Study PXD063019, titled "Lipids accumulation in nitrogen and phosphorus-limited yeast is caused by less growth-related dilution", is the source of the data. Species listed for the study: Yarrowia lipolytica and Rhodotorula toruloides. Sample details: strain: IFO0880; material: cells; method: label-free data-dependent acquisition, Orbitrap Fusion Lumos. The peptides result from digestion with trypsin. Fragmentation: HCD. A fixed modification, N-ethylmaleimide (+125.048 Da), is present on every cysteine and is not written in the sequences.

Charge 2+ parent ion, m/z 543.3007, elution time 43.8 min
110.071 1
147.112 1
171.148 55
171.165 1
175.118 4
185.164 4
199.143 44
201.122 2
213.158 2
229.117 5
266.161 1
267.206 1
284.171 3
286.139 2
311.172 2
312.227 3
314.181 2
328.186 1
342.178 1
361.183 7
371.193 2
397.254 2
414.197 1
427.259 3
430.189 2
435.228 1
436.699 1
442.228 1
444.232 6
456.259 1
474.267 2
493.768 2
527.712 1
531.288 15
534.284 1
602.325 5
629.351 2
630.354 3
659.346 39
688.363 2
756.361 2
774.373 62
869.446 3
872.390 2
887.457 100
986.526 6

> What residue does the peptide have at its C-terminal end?
Arginine [R].

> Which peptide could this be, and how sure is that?
VVIDGAGIGER
Estimated confidence: 0.99

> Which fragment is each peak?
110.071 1 ?
147.112 1 ?
171.148 55 a2
171.165 1 ?
175.118 4 y1
185.164 4 internal VI-CO
199.143 44 b2
201.122 2 internal ID-CO
213.158 2 internal VI
229.117 5 internal ID
266.161 1 ?
267.206 1 ?
284.171 3 ?
286.139 2 internal IDG
311.172 2 ?
312.227 3 b3
314.181 2 ?
328.186 1 internal VID
342.178 1 ?
361.183 7 y3
371.193 2 ?
397.254 2 ?
414.197 1 ?
427.259 3 b4
430.189 2 ?
435.228 1 y9-H2O 2+
436.699 1 ?
442.228 1 ?
444.232 6 y9 2+
456.259 1 y4-H2O
474.267 2 y4
493.768 2 y10 2+
527.712 1 ?
531.288 15 y5
534.284 1 ?
602.325 5 y6
629.351 2 ?
630.354 3 ?
659.346 39 y7
688.363 2 ?
756.361 2 y8-H2O
774.373 62 y8
869.446 3 y9-H2O
872.390 2 ?
887.457 100 y9
986.526 6 y10

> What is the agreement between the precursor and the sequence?
The calculated m/z comes out at 543.3011, for an error of -0.8 ppm.

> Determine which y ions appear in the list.
y1, y3, y4, y5, y6, y7, y8, y9 and y10.

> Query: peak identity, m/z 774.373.
Assignment for m/z 774.373: y8, i.e. the last 8 residues (DGAGIGER), charge 1+.

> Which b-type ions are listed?
b2, b3 and b4.